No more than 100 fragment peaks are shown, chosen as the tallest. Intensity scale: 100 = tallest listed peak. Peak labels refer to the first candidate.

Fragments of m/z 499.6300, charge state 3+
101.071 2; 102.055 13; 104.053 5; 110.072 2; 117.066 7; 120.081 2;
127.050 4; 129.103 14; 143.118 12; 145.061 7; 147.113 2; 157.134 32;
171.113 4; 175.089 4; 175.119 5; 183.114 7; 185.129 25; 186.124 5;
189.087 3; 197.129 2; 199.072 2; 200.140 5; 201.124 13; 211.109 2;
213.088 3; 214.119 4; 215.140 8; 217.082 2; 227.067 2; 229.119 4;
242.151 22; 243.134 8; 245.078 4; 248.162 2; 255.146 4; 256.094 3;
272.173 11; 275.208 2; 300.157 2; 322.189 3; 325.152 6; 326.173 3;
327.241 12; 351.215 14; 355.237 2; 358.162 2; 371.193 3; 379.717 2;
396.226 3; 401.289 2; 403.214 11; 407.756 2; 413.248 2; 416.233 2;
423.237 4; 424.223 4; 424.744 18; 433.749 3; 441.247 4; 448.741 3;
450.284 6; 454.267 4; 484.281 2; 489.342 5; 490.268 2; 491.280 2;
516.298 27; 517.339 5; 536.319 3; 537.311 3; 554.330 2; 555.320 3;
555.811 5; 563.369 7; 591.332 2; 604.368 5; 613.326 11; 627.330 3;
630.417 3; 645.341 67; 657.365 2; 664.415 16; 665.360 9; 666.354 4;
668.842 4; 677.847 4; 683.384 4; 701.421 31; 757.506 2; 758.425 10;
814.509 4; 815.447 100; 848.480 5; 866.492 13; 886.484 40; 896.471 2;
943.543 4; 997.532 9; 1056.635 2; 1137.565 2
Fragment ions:
y1 147.113
y2 248.162
y4 489.342
y5 604.368
y6 701.421
y6++ 351.215
y7 814.509
y7++ 407.756
y8 943.543
y9 1056.635
b4 441.247
b5 554.330
y1-H2O 129.103
b2-NH3 211.109
b3-NH3 325.152
b4-H2O 423.237
b4-NH3 424.223
b5-H2O 536.319
b5-NH3 537.311
b6-H2O 665.360
b6-NH3 666.354
a1 101.071
a2 200.140
imm E 102.055
Peptide matches: {"QVNVLELPDLKTK": "very high"}
Monoisotopic mass: 1495.8610 Da
Precursor mass error: +4.8 ppm
Matched intensity: 18%
Protein: Polyamine aminopropyltransferase (speE, A0A1M6L4E5)
Protein positions: 241-253
Order taken from the database: Q1-V4, L10-K11
Looks chimeric with: GSEDIM[Oxidation]WTIKFR, charge 3, m/z 500.25; its peaks: b2 145.061, y1 175.119, y2 322.189, y3 450.284, y4 563.369, y5 664.415, y7 997.532

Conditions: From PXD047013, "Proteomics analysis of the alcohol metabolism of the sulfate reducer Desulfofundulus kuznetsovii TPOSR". The specimen is from Desulfofundulus sp. TPOSR. Conditions of this sample: strain: TPOSR (DSM 110707); genome: GCF_011393055.1; material: cells; treatment: lactate (20 mM) as electron donor; time: mid-exponential phase. Digestion was done with trypsin. Spectra from Orbitrap Exploris 480, fragmentation method HCD.